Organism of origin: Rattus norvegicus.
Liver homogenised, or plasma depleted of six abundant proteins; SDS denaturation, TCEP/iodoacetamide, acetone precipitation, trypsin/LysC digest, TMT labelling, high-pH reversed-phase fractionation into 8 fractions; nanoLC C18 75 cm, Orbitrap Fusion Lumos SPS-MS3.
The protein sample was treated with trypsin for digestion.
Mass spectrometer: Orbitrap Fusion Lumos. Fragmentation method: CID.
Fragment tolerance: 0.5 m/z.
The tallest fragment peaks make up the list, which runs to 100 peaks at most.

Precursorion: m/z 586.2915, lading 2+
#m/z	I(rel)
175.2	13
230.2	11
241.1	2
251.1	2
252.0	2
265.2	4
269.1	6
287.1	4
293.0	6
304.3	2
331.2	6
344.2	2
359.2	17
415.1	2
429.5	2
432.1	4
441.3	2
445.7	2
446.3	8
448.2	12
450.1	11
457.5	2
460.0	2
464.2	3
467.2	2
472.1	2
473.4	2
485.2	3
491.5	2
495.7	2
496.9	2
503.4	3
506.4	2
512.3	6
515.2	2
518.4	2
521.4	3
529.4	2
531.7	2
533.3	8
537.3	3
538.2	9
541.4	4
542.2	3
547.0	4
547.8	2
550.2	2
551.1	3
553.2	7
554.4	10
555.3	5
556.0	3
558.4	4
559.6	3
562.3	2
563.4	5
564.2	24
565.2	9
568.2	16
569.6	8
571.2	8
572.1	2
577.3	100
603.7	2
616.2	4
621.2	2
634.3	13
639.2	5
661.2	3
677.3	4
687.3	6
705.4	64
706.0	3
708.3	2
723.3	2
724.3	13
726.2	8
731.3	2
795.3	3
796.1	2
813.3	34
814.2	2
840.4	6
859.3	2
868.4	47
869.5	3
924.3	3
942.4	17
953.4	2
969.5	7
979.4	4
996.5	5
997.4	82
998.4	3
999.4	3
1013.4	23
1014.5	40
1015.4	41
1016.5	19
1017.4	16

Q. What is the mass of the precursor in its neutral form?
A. Computed: 1170.568 Da. Method: (m/z − 1.00728) × 2.

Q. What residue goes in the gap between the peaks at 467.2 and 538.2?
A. The distance between the peaks is 71.0, which fits the residue mass of alanine (A), 71.0.

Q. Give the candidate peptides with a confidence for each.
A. (+229.16)-ESSTAYER
Match confidence: near certain

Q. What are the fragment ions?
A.
- 175.2: y1+
- 287.1: y2-NH3+
- 304.3: y2+
- 331.2: a1+
- 359.2: b1+
- 446.3: b2+
- 467.2: y3+
- 515.2: b3-H2O+
- 533.3: b3+
- 538.2: y4+
- 577.3: precursor-H2O++
- 634.3: b4+
- 687.3: b5-H2O+
- 705.4: b5+
- 708.3: y6-H2O+
- 726.2: y6+
- 795.3: y7-H2O+
- 813.3: y7+
- 814.2: y7+ 13C
- 840.4: a6+
- 868.4: b6+
- 869.5: b6+ 13C
- 969.5: a7+
- 979.4: b7-H2O+
- 997.4: b7+
- 998.4: b7+ 13C

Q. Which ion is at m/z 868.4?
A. The m/z 868.4 peak is b6+, meaning the first 6 residues (ESSTAY), charge 1+.

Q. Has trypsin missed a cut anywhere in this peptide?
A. No missed sites.

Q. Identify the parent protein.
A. SKI3 subunit of superkiller complex (Skic3, D3ZL50), residues 1069 to 1076.